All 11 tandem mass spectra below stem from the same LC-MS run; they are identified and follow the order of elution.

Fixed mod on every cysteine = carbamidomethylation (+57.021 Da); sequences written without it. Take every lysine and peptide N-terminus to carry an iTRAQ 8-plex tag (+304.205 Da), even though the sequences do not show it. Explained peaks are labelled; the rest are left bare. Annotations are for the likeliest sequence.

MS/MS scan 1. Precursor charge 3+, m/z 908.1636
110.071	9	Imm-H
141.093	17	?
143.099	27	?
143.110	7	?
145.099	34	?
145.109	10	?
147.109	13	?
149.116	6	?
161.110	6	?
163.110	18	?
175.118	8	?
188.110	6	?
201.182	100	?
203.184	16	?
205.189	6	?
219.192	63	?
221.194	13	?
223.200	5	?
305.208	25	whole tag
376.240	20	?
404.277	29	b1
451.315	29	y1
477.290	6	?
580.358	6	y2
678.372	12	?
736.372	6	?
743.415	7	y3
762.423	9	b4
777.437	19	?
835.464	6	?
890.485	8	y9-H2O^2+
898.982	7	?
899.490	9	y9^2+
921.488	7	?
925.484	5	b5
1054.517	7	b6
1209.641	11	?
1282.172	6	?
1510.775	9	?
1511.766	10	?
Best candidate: VTQEYEHNKELYEK [confident]
Matched intensity: 23%
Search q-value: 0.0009

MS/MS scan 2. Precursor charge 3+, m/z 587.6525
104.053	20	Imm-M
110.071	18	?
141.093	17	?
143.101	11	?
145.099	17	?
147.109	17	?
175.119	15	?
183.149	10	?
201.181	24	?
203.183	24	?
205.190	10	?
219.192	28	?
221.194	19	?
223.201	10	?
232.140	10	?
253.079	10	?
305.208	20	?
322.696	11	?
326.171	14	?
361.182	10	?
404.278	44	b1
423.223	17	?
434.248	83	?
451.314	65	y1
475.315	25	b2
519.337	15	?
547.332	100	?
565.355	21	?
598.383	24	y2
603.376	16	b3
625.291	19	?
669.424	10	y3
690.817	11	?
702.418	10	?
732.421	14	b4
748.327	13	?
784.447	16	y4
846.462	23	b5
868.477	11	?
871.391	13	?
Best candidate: VAQENMDAFK [confident]
Matched intensity: 30%
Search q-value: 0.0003

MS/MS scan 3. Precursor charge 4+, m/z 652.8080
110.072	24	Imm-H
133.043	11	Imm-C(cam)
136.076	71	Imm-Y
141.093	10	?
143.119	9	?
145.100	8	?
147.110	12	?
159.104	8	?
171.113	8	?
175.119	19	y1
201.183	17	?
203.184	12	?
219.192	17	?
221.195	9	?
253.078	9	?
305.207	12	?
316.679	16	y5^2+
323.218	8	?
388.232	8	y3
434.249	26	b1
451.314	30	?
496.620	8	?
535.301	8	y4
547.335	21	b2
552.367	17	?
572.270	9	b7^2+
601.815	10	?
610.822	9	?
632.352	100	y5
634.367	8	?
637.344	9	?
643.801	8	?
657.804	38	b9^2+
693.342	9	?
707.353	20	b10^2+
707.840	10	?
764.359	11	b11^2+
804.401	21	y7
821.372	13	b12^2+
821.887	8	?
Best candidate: ELCPSHDGNVNNYGDPFNVR [confident]
Matched intensity: 61%
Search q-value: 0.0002

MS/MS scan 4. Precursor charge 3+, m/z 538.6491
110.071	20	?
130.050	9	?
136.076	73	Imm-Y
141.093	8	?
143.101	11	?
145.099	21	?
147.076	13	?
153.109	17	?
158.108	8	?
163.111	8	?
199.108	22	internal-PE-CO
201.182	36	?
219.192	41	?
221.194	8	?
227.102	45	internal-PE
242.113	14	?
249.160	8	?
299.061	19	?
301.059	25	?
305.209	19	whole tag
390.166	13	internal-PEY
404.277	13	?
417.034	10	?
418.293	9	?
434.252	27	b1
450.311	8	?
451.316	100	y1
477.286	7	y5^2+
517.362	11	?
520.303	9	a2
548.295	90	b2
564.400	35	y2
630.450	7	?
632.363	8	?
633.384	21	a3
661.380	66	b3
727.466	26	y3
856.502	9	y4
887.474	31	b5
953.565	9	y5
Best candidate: ENLPEYLK [confident]
Matched intensity: 64%
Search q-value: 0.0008

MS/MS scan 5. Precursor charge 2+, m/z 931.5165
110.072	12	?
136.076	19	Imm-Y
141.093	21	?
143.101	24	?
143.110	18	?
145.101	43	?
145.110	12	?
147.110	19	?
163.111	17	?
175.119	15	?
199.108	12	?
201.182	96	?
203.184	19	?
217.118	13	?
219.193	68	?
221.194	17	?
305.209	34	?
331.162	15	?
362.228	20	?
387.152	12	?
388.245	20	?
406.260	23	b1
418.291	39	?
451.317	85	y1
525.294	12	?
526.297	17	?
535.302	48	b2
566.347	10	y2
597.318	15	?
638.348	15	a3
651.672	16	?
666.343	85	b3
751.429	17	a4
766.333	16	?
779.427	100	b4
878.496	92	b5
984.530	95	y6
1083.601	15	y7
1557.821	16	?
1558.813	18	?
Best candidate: TEMIVPGYTDK [confident]
Matched intensity: 48%
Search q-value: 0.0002

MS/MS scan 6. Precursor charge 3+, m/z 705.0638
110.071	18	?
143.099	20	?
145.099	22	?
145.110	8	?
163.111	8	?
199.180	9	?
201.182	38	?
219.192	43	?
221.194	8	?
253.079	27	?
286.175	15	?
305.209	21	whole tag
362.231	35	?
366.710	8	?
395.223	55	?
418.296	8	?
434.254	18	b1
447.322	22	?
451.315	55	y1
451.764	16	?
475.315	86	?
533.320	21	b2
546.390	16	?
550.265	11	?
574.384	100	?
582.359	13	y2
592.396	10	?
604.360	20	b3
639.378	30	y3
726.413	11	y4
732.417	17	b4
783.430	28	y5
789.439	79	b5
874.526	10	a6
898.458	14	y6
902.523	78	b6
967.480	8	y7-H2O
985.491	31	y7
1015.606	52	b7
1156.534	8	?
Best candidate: EVAQGLLISDGSGMK [confident]
Matched intensity: 46%
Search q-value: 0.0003

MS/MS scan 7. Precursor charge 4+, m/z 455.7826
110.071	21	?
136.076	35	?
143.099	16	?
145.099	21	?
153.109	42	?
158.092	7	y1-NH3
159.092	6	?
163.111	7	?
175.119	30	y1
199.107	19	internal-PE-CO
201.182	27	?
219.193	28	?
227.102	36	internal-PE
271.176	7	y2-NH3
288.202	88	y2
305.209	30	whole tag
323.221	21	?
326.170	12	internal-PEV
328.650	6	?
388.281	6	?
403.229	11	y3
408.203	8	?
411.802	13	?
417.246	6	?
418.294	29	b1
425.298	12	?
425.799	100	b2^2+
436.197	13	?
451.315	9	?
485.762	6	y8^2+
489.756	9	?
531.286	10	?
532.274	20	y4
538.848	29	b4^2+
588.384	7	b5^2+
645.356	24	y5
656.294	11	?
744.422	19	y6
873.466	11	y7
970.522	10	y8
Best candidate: LKPEVLEDLR [confident]
Matched intensity: 60%
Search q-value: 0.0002

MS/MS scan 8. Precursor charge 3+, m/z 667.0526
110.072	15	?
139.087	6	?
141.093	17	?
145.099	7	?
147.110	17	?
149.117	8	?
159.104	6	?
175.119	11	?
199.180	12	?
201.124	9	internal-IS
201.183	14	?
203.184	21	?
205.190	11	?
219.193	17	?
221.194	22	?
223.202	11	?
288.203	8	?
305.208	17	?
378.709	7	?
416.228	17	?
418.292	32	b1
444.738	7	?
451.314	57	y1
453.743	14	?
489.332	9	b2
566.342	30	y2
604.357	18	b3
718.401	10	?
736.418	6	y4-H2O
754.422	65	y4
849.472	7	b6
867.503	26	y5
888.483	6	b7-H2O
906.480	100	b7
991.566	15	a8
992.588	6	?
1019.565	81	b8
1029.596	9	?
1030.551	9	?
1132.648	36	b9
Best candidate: LADSTGGLLISTDK [confident]
Matched intensity: 62%
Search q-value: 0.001

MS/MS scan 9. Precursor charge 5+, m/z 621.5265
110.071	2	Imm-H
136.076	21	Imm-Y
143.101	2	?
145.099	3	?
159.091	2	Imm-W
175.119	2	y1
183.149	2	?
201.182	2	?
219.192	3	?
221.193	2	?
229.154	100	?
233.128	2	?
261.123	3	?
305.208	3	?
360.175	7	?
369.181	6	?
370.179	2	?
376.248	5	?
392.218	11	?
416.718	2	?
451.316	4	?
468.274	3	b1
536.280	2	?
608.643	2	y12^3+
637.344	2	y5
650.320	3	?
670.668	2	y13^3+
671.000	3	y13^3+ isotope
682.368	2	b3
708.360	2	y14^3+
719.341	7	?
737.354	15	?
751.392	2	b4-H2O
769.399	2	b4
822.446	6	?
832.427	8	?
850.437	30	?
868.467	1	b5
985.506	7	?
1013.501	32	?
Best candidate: YVDSVLLWDCDKHNLHEVPR [fairly confident]
Matched intensity: 15%
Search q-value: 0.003

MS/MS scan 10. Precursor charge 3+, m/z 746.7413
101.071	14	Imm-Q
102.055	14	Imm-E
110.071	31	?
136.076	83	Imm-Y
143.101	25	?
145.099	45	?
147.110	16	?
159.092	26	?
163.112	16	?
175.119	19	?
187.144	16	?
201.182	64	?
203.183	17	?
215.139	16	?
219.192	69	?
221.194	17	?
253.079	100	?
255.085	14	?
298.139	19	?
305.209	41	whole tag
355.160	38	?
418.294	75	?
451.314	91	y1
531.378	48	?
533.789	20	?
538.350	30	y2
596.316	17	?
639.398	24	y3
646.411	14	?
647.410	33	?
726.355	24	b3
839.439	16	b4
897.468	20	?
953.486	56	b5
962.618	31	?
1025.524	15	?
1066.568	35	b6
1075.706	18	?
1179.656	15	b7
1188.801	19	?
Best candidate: YEELNLLYEQTSK [confident]
Matched intensity: 34%
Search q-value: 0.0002

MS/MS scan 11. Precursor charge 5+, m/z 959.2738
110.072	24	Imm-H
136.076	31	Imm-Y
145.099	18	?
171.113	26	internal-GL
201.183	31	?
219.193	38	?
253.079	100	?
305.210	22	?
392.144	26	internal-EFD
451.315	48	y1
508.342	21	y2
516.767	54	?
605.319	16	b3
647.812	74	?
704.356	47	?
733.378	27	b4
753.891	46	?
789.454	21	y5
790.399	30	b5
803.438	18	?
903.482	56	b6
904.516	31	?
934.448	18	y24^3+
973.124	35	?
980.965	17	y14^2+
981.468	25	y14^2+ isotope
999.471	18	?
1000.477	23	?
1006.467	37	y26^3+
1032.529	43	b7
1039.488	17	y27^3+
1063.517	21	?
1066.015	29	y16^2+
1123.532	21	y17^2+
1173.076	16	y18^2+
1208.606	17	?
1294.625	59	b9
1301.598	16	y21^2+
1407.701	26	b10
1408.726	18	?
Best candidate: GNEQGLEFDLVVAVTDGAADAAVDGLHENTEFNHYGSHGK [fairly confident]
Matched intensity: 51%
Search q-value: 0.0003

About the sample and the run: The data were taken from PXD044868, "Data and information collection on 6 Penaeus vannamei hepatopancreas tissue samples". Species: Penaeus vannamei. Proteolysis: trypsin. These spectra were measured on Q Exactive HF.